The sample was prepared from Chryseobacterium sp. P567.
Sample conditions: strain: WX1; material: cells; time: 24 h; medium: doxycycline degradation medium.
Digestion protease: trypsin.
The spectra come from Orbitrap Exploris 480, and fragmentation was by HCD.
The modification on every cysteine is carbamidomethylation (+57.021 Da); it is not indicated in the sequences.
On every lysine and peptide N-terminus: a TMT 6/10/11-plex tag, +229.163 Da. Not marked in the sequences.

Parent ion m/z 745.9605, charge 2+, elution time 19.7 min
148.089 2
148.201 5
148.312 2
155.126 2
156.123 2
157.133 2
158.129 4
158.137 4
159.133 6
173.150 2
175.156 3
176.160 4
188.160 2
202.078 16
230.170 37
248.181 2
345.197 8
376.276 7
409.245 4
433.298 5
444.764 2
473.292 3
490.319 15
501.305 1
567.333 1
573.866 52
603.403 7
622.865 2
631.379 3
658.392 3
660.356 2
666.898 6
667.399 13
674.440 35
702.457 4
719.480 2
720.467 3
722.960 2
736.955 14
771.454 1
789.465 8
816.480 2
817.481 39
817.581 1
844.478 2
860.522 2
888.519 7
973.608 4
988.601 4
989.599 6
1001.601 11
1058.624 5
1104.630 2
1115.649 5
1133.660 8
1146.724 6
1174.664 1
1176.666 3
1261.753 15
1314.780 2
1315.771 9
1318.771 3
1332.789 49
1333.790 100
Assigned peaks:
- y1 +K, 376.28
- y2 +G, 433.30
- y3 +G, 490.32
- y4 +L, 603.40
- y5 +A, 674.44
- y6 +D, 789.47
- y7 +K, 1146.72
- y7(2+), 573.87
- b1 +D, 345.20
- b2 +K, 702.46
- b3 +D, 817.48
- b4 +A, 888.52
- b4(2+), 444.76
- b5 +L, 1001.60
- b5(2+), 501.31
- b6 +G, 1058.62
- b7 +G, 1115.65
- y3-NH3, 473.29
- y6-H2O, 771.45
- a4, 860.52
- a5, 973.61
- parent-H2O(2+), 736.96
- intact tag, 230.17
Candidates:
1. DKDALGGK, probability 99%
Mods: only the fixed ones | Calculated mass: 1489.9073 Da | Precursor error: -0.6 ppm | Intensity explained: 48% | Bond coverage: 7 of 7 | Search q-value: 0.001 | Protein match: Tetratricopeptide repeat protein (EU348_18265, A0A411DRL9) | Residues: 87-94 | Measured neutral mass: 1489.906 Da | Order taken from the database: none